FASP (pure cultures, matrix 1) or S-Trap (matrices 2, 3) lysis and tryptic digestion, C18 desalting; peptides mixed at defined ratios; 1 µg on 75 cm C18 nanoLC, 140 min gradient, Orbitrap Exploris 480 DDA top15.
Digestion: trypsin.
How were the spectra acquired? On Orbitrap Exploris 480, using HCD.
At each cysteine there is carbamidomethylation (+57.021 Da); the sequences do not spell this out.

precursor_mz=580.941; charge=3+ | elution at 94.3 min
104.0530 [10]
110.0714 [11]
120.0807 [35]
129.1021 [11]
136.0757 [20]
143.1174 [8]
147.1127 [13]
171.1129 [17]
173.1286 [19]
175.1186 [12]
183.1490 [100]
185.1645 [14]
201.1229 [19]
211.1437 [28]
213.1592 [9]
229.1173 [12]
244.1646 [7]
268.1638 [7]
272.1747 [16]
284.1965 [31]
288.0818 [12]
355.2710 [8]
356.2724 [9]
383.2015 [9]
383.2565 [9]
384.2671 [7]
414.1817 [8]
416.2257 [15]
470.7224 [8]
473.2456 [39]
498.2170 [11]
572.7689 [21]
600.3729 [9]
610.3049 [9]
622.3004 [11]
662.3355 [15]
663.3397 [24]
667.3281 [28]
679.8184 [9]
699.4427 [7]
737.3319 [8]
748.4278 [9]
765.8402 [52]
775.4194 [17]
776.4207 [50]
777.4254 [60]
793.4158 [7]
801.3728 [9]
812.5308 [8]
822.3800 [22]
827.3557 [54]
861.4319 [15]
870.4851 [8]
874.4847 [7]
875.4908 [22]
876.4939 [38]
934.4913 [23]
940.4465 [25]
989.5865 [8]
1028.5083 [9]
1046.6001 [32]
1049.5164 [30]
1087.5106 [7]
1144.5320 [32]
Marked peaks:
  110.0714 imm. H
  120.0807 imm. F
  143.1174 int. LG-CO
  171.1129 int. LG
  175.1186 y(1)
  183.1490 a(2)
  211.1437 b(2)
  268.1638 b(3)
  288.0818 int. GDD
  414.1817 y(8)²⁺
  416.2257 y(4)
  470.7224 y(9)²⁺
  473.2456 y(5)
  498.2170 b(5)
  572.7689 y(11)²⁺
  610.3049 y(6)
  622.3004 y(12)²⁺
  667.3281 y(7)
  679.8184 y(13)²⁺
  737.3319 y(14)²⁺
  765.8402 y(15)²⁺
  801.3728 b(8)
  822.3800 y(16)²⁺
  827.3557 y(8)
  940.4465 y(9)
  1087.5106 y(10)
  1144.5320 y(11)
Top hit: PLGDDVGFICGHGPGSR
Estimated confidence: almost certain, 99%
Modifications: only the fixed ones
Elemental formula: C74H113N23O24S
Calculated mass: 1739.8050 Da
Matched intensity: 49%
Neutral mass: 1739.801 Da
Specificity: one end was not made by the enzyme